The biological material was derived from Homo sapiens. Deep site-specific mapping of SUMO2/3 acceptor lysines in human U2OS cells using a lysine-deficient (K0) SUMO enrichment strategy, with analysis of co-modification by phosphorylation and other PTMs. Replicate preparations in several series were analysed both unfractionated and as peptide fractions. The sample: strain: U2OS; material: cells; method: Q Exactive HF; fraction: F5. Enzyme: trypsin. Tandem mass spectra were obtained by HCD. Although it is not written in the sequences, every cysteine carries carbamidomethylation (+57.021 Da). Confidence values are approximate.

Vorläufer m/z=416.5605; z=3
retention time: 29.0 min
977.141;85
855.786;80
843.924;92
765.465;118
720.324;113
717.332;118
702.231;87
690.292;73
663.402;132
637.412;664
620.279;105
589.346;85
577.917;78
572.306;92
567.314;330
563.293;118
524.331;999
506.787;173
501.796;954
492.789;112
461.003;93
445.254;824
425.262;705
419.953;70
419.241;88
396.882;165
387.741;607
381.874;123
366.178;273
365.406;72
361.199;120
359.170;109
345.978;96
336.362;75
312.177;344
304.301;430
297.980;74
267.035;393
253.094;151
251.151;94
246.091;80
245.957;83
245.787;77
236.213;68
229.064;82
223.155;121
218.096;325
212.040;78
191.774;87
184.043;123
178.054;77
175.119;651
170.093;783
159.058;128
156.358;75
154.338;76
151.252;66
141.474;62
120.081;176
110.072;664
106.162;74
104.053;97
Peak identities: 104.053 imm M, 110.072 imm H, 175.119 y1+, 218.096 a2+, 223.155 internal HI-CO, 229.064 b2-NH3+, 246.091 b2+, 251.151 internal HI, 253.094 internal DH, 312.177 y2+, 359.170 b3+, 366.178 internal IDH, 387.741 y6++, 425.262 y3+, 445.254 y7++, 492.789 y8-H2O++, 501.796 y8++, 524.331 y4+, 567.314 y9++, 637.412 y5+
Best match: NMIDHIVLHR
Match confidence: very high, 99%
Formula: C54H90N18O14S; Theoretical neutral mass: 1246.6605 Da; Share of listed intensity explained: 60%; Cleavages seen: 9 of 9; Source protein: Zinc finger protein 462 (ZNF462, Q96JM2); Protein positions: 2268-2277; Precursor neutral mass: 1246.660 Da; Stretches of unproven order: none